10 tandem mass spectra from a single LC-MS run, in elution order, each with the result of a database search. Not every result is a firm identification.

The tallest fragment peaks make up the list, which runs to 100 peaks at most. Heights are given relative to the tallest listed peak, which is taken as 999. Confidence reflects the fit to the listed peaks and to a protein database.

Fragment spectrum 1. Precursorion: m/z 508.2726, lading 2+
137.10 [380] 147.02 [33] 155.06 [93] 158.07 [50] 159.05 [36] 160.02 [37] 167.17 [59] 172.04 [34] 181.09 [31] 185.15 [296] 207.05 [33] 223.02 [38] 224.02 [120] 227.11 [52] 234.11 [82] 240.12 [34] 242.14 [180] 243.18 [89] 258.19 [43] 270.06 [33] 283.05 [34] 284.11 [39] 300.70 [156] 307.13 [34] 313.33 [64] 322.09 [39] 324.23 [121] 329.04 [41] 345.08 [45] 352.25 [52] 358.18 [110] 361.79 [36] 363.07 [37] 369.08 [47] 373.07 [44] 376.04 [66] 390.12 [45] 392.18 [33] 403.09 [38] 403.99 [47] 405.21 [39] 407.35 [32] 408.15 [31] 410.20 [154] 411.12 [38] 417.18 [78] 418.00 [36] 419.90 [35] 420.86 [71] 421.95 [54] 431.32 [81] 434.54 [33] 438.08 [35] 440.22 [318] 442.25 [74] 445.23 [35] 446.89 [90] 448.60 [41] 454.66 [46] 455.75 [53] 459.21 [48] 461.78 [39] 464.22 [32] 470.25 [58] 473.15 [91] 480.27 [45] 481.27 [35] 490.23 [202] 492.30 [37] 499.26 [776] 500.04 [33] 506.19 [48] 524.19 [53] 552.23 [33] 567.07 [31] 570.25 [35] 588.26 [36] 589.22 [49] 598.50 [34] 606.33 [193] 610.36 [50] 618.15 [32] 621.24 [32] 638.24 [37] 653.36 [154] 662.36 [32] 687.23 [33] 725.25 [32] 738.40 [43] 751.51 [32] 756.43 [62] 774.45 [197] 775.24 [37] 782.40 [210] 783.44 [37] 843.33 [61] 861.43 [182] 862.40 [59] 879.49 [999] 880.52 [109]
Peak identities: 137.10 y1-H2O+, 155.06 y1+, 234.11 b2+, 242.14 y2+, 410.20 y4+, 411.12 y4+ iso1, 431.32 b8++ or y8-H2O++, 440.22 y8++, 492.30 b4+, 499.26 precursor-H2O++, 588.26 b5-H2O+, 606.33 b5+, 653.36 y6+, 756.43 b7-H2O+, 774.45 b7+, 782.40 y7+, 783.44 y7+ iso1, 861.43 b8+, 879.49 y8+, 880.52 y8+ iso1
Proposed sequence: K[Label:13C(6)15N(2)]PEENPASK[Label:13C(6)15N(2)]
Conf.: 0.99

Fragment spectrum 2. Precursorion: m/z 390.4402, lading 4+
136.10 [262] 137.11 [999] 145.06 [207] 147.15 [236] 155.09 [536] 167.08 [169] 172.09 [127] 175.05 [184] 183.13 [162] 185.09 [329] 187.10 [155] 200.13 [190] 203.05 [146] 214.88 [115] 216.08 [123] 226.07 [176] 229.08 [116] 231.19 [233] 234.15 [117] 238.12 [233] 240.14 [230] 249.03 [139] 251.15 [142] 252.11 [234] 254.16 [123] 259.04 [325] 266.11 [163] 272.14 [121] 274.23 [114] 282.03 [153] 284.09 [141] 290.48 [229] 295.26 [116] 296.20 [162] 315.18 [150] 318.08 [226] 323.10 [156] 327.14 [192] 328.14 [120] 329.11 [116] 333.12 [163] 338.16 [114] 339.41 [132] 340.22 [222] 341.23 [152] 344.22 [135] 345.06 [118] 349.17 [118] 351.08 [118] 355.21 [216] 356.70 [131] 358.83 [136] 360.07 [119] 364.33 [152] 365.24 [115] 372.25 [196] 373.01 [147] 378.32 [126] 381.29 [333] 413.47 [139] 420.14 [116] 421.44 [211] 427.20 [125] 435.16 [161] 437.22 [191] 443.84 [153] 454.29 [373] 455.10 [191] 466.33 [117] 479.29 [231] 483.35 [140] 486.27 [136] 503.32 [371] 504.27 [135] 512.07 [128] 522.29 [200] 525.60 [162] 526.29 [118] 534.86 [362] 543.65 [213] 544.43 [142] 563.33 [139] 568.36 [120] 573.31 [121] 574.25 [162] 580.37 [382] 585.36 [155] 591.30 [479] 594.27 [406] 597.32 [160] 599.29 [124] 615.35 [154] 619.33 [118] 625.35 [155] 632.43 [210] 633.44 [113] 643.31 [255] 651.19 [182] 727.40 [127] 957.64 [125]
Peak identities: 137.11 y1-H2O+, 145.06 b2+, 155.09 y1+, 226.07 y2+, 259.04 b3+, 340.22 y3+, 372.25 b4+, 437.22 y4-NH3+, 454.29 y4+, 479.29 y8++, 534.86 y9-H2O++, 573.31 y5-H2O+, 574.25 y5-NH3+ or a6+, 591.30 y5+, 594.27 y10++, 727.40 y6+
Proposed sequence: SGNLTEDDK[Label:13C(6)15N(2)]HNNAK[Label:13C(6)15N(2)]
Conf.: 0.99

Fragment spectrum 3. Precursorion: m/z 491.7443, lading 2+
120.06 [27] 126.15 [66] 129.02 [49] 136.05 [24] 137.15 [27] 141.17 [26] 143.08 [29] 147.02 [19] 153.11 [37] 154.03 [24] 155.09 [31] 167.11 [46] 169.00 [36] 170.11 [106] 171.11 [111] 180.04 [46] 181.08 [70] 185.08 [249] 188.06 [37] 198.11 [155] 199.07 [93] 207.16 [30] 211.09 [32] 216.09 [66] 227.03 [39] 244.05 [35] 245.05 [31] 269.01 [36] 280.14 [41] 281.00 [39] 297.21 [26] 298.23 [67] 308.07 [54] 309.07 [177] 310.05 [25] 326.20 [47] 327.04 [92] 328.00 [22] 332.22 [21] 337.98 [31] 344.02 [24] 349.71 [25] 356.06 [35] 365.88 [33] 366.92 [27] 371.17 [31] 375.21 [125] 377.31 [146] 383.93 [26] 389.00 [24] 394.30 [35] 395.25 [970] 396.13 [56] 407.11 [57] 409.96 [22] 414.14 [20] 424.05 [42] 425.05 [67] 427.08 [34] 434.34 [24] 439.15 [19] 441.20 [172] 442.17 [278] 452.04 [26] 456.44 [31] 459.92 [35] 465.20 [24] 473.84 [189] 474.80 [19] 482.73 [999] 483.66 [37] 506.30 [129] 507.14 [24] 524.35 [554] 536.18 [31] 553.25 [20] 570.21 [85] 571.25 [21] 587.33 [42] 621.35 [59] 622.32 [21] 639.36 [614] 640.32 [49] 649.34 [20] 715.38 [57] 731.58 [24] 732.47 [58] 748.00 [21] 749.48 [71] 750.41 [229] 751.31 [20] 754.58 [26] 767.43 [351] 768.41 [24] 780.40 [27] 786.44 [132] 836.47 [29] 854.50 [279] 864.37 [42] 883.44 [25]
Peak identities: 167.11 y1-H2O+, 185.08 y1+, 198.11 b2-H2O+, 216.09 b2+, 298.23 y2+, 326.20 b3-H2O+, 327.04 b3-NH3+, 375.21 y6-H2O++, 377.31 y3-H2O+, 395.25 y3+, 396.13 y3+ iso1, 441.20 b4-H2O+, 442.17 b4-NH3+, 482.73 precursor-H2O++, 506.30 y4-H2O+, 507.14 y4-H2O+ iso1, 524.35 y4+, 570.21 b5-H2O+, 621.35 y5-H2O+, 639.36 y5+, 640.32 y5+ iso1, 750.41 y6-NH3+, 751.31 y6-NH3+ iso1, 767.43 y6+, 768.41 y6+ iso1, 780.40 b7-H2O+, 836.47 y7-H2O+, 854.50 y7+
Proposed sequence: QSQDEPLR[Label:13C(6)15N(4)]
Conf.: 0.99

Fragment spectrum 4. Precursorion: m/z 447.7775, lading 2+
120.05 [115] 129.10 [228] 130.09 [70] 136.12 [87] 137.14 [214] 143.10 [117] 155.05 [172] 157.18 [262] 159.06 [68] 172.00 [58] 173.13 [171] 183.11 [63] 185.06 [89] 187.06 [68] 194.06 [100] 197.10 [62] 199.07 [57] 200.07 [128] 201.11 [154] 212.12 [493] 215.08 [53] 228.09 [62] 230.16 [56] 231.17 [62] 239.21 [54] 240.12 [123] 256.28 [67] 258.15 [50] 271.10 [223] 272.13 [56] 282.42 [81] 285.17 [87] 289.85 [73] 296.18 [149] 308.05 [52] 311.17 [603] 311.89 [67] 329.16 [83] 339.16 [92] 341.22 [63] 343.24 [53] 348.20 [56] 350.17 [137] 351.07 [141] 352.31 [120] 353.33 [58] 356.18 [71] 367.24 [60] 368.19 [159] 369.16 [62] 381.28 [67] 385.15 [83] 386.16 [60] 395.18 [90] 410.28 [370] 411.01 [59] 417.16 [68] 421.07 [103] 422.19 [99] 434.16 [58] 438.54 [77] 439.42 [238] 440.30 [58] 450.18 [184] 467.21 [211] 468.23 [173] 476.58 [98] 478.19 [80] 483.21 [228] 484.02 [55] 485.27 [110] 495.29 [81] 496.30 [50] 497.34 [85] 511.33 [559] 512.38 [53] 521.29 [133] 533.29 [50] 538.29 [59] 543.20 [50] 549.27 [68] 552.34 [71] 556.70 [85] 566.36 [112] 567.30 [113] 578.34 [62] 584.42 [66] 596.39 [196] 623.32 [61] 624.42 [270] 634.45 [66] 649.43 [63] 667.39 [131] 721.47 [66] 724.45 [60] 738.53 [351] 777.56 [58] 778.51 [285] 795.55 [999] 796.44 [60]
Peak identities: 129.10 a2+, 137.14 y1-H2O+, 155.05 y1+, 157.18 b2+, 212.12 y2+, 271.10 b3+, 311.17 y3+, 356.18 a4+, 367.24 b4-NH3+, 410.28 y4+, 467.21 b5-H2O+, 485.27 b5+, 511.33 y5+, 512.38 y5+ iso1, 566.36 b6-H2O+, 567.30 b6-NH3+, 584.42 b6+, 624.42 y6+, 721.47 y7-NH3+, 738.53 y7+, 777.56 y8-H2O+, 795.55 y8+, 796.44 y8+ iso1
Proposed sequence: VGNLTVVGK[Label:13C(6)15N(2)]
Conf.: 0.99

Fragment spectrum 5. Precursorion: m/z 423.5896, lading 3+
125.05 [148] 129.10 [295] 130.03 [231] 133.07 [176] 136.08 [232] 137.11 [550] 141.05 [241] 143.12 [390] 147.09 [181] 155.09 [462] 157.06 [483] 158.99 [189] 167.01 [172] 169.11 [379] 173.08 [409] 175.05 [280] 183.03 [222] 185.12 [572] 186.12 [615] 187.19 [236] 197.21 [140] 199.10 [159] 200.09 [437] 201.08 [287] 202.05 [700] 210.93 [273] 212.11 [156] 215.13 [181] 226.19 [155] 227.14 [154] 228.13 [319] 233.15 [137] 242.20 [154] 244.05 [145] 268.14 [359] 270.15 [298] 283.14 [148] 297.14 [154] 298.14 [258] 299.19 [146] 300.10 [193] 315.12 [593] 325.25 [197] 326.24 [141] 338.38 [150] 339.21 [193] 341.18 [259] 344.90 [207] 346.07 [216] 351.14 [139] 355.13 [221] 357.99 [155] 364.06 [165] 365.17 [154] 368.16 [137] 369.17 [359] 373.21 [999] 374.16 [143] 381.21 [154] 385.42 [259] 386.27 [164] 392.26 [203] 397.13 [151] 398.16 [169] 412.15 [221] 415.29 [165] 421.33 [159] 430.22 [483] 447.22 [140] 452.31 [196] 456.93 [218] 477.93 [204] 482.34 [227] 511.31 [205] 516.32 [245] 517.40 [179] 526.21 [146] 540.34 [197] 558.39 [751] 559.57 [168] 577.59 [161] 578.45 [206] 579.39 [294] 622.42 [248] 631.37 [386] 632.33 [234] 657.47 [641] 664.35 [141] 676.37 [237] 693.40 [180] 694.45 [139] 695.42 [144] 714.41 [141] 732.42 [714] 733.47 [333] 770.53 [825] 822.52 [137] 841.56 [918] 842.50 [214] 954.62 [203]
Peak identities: 129.10 y1-H2O+, 147.09 y1+, 173.08 a2+, 315.12 b3+, 373.21 y3+, 374.16 y3+ iso1, 421.33 y7++, 477.93 y8++, 540.34 y4-H2O+, 558.39 y4+, 559.57 y4+ iso1, 578.45 y10++, 657.47 y5+, 770.53 y6+, 841.56 y7+, 842.50 y7+ iso1, 954.62 y8+
Proposed sequence: LSNLALVK[Carbamidomethyl]PEK
Conf.: 0.50
Not ruled out: LSNLALVKPE[Carbamidomethyl]K [0.25]; none of these [0.25]
The site of the modification is ambiguous.

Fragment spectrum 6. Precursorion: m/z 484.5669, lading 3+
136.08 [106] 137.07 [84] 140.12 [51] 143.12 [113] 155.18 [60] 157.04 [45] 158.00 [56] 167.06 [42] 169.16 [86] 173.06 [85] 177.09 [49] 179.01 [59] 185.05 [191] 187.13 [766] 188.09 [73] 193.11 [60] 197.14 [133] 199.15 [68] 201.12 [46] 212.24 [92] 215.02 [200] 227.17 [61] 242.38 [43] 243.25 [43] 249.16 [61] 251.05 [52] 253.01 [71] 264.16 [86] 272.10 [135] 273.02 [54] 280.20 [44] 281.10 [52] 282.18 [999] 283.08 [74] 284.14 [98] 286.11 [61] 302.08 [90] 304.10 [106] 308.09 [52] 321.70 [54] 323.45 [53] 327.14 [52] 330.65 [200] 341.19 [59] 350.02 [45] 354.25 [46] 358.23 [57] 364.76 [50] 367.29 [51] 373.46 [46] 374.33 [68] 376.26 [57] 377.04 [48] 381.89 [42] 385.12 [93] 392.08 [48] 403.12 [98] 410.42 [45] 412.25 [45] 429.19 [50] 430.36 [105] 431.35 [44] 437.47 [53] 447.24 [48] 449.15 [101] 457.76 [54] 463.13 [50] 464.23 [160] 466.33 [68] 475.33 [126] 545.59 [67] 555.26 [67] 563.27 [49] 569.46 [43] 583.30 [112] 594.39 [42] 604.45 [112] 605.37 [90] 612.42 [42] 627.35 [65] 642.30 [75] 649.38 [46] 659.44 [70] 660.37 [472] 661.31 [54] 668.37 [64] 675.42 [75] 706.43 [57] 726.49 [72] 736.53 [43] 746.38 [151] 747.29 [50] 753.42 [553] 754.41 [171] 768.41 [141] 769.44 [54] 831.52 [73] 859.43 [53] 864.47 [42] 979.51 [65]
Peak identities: 155.18 y1+, 212.24 y2+, 282.18 y5++, 327.14 y3+, 330.65 y6++, 464.23 y4+, 660.37 y6+, 661.31 y6+ iso1, 864.47 y8+, 979.51 y9+
Proposed sequence: ETLEDGFPVHDGK[Label:13C(6)15N(2)]
Conf.: 0.99

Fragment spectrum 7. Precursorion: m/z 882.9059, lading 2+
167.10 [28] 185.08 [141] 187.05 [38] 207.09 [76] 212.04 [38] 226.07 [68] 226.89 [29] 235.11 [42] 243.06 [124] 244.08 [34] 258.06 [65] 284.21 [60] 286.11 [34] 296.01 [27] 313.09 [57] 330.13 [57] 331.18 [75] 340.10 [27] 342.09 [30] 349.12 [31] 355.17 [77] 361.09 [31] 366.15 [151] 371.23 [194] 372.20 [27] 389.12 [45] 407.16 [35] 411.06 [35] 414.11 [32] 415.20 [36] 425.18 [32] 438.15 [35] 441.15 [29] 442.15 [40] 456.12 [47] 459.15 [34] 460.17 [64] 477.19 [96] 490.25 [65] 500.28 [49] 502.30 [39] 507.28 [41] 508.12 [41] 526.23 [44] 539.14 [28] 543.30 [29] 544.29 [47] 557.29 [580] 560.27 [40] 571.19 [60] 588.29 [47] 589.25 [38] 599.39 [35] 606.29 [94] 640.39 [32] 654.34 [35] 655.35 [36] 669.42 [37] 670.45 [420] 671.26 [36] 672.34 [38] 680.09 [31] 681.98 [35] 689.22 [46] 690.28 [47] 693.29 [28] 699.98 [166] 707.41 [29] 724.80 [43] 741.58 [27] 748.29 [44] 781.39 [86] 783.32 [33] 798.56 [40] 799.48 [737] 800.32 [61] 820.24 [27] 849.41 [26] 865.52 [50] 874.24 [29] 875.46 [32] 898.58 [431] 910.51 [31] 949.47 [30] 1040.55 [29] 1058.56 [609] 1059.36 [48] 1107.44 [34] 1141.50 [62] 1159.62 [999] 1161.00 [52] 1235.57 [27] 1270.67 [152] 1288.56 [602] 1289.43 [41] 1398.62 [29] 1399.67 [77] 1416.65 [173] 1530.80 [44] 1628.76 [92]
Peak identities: 167.10 y1-H2O+, 185.08 y1+, 207.09 a2+, 235.11 b2+, 284.21 y2+, 331.18 b3-H2O+, 349.12 b3+, 371.23 y3+, 372.20 y3+ iso1, 459.15 b4-H2O+, 460.17 b4-NH3+, 477.19 b4+, 500.28 y4+, 557.29 y5+, 588.29 b5-H2O+, 606.29 b5+, 670.45 y6+, 671.26 y6+ iso1, 689.22 b6-H2O+, 690.28 b6-NH3+, 699.98 y12-H2O++, 707.41 b6+, 781.39 y7-H2O+, 799.48 y7+, 800.32 y7+ iso1, 849.41 b7-H2O+, 898.58 y8+, 949.47 b8-NH3+, 1040.55 y9-H2O+, 1058.56 y9+, 1141.50 y10-H2O+, 1159.62 y10+, 1270.67 y11-H2O+, 1288.56 y11+, 1289.43 y11+ iso1, 1398.62 y12-H2O+, 1399.67 y12-NH3+, 1416.65 y12+, 1530.80 y13+
Proposed sequence: FSNQETC[Carbamidomethyl]VEIGESVR[Label:13C(6)15N(4)]
Conf.: 0.99

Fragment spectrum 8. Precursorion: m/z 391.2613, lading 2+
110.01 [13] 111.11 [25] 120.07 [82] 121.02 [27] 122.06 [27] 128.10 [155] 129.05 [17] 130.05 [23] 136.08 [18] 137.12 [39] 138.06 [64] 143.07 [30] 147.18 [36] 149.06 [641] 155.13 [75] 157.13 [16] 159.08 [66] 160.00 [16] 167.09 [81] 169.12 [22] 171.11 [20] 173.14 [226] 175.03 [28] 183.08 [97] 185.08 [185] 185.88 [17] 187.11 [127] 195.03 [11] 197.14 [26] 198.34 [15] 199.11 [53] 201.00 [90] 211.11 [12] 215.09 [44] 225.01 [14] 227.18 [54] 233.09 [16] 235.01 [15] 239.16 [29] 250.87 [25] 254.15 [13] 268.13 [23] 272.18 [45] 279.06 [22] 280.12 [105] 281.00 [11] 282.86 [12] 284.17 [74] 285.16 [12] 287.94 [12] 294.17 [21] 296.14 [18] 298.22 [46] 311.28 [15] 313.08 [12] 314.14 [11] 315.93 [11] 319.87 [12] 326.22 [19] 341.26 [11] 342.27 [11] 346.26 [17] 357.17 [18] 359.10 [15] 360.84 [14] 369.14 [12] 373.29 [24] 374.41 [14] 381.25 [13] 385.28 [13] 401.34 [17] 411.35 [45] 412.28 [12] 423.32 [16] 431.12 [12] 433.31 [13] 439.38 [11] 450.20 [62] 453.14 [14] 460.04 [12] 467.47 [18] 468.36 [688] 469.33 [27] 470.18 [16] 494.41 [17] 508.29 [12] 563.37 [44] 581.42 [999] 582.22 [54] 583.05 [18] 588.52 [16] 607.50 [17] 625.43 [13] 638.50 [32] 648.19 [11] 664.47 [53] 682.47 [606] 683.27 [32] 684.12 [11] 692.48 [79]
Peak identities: 167.09 y1-H2O+, 173.14 a2+, 183.08 b2-H2O+, 185.08 y1+, 201.00 b2+, 280.12 y2-H2O+, 298.22 y2+, 411.35 y3+, 412.28 y3+ iso1, 468.36 y4+, 469.33 y4+ iso1, 563.37 y5-H2O+, 581.42 y5+, 664.47 y6-H2O+, 682.47 y6+, 683.27 y6+ iso1
Proposed sequence: VTLGLIR[Label:13C(6)15N(4)]
Conf.: 0.99

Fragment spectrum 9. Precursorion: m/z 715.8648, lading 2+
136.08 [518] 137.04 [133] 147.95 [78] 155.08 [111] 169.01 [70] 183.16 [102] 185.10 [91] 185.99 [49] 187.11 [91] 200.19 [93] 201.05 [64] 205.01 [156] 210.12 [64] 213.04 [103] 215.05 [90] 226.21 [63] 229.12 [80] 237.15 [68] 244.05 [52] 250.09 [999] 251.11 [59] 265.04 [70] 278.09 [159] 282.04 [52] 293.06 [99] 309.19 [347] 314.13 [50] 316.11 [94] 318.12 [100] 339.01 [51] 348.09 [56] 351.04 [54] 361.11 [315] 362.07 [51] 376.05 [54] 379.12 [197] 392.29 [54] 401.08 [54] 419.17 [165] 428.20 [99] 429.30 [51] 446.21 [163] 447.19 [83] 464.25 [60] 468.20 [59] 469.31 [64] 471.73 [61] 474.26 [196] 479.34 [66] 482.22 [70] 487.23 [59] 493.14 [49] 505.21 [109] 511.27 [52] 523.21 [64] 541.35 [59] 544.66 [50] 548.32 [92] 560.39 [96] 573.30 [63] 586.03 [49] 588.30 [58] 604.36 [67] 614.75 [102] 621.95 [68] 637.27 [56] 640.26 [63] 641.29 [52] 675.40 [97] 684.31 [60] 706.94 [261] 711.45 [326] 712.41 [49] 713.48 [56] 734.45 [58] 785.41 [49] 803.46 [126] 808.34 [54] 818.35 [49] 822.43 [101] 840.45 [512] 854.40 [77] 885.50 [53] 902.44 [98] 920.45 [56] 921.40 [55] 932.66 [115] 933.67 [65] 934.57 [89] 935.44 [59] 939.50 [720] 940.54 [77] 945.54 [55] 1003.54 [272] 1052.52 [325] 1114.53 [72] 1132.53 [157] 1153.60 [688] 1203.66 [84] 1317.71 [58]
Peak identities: 136.08 imm Y, 155.08 y1+, 200.19 a2+, 210.12 b2-H2O+, 226.21 y2+, 282.04 b3-NH3+, 428.20 y4+ or b4+, 482.22 b5-NH3+, 541.35 y5+, 640.26 y6+, 706.94 precursor-H2O++, 932.66 y8+, 933.67 y8+ iso1, 1003.54 y9+ or b9+, 1114.53 y10-H2O+, 1132.53 y10+, 1203.66 y11+
Proposed sequence: QVAEAYEVLSDAK[Label:13C(6)15N(2)]
Conf.: 0.85
Not ruled out: none of these [0.15]

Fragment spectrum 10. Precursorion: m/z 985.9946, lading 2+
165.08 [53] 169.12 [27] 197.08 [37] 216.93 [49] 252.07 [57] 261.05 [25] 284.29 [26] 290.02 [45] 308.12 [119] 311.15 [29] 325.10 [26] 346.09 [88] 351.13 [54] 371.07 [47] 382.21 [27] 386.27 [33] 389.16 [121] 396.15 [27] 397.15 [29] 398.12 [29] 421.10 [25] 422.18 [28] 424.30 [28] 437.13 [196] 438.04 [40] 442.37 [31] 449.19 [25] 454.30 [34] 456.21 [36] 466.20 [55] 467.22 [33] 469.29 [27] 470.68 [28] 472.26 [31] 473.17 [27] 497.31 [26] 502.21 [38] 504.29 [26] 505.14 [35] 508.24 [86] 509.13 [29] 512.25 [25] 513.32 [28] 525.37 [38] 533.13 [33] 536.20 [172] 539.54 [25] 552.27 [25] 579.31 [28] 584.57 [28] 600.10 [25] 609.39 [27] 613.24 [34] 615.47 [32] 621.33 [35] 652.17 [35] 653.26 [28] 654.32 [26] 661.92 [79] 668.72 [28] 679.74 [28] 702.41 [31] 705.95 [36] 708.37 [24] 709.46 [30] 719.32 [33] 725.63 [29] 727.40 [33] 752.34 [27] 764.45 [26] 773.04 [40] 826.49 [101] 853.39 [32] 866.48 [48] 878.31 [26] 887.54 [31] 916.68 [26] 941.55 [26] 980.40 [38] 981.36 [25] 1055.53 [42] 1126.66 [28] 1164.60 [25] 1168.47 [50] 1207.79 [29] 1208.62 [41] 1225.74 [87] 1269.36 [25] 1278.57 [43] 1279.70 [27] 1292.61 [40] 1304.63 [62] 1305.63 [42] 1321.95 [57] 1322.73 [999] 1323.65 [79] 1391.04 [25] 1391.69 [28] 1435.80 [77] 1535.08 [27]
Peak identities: 290.02 b2-H2O+, 308.12 b2+, 437.13 b3+, 438.04 b3+ iso1, 508.24 a4+, 525.37 y4+, 536.20 b4+, 621.33 a5+, 708.37 y6-NH3+, 826.49 y7+, 941.55 y8+, 1055.53 y9+, 1208.62 y11-NH3+, 1225.74 y11+, 1304.63 y12-H2O+, 1322.73 y12+, 1323.65 y12+ iso1, 1435.80 y13+
Proposed sequence: FC[Carbamidomethyl]EVIPGLNDTAENLLR[Label:13C(6)15N(4)]
Conf.: 0.99

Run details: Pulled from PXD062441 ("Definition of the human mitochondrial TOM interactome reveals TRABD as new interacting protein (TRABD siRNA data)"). The sample material stems from Homo sapiens. Sample details: strain: HEK293 Flp-In T-REx; material: whole cell lysate; medium: SILAC DMEM high glucose with 10% dialyzed FBS; time: 72 h after siRNA transfection; silac mix: TRABD siRNA versus non-targeting siRNA. Proteins were proteolysed with trypsin. MS/MS on Orbitrap Ascend, fragmentation by HCD. Expect fragment mass errors of up to 0.5 m/z.